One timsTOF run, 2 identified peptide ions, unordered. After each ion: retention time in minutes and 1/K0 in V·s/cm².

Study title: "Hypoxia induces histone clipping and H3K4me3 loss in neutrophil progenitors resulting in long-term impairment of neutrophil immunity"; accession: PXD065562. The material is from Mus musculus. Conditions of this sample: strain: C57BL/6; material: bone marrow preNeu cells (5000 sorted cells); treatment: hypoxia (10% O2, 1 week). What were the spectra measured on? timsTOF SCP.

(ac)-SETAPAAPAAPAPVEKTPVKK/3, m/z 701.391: 15.3 min, 1/K0 0.950
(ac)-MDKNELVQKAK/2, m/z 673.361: 14.8 min, 1/K0 1.017